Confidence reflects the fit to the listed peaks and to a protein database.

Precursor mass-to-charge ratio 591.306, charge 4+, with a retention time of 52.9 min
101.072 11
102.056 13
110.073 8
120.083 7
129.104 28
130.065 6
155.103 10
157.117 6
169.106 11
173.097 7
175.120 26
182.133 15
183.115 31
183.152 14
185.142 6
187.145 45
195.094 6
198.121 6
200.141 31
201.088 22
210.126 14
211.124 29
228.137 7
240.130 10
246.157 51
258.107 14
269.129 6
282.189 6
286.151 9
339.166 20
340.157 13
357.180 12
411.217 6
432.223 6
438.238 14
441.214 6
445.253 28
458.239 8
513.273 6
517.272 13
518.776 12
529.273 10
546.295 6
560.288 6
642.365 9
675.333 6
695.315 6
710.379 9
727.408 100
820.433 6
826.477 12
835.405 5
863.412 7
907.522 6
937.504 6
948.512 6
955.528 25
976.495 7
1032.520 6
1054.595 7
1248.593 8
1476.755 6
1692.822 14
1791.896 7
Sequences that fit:
* TLAEGVVSEKEQDRFLDAAQR (strong, 90%)
PTMs: none; Elemental formula: C100H164N30O36; Theoretical neutral mass: 2361.1925 Da; Intensity explained: 20%; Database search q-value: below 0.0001; Protein's organism: Corynebacterium glutamicum; Precursor neutral mass: 2361.195 Da; Order not shown by the fragments: T1-V6, S8-E9, K10-R14, F15-L16, A18-Q20
Explained peaks: 101.072 -> imm. Q, 102.056 -> imm. E, 120.083 -> imm. F, 175.120 -> y1, 187.145 -> a2, 286.151 -> y2-NH3, 445.253 -> y4, 560.288 -> y5, 820.433 -> y7, 1476.755 -> y12, 1692.822 -> y14, 1791.896 -> y15
Probable second peptide in the scan: QVEVPIVGDAR (2+), giving 246.157 -> y2, 357.180 -> b3, 517.272 -> y5, 727.408 -> y7, 826.477 -> y8, 937.504 -> b9, 955.528 -> y9, 1054.595 -> y10

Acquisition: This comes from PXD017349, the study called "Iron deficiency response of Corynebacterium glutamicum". The biological material was derived from Corynebacterium glutamicum ATCC 13032. Experimental condition: strain: ATCC 13032; genotype: wild type; material: cells; medium: glucose minimal medium; time: late exponential phase; treatment: regular iron; dose: 36 µM iron. Cleaved with trypsin. Data acquired on TripleTOF 6600.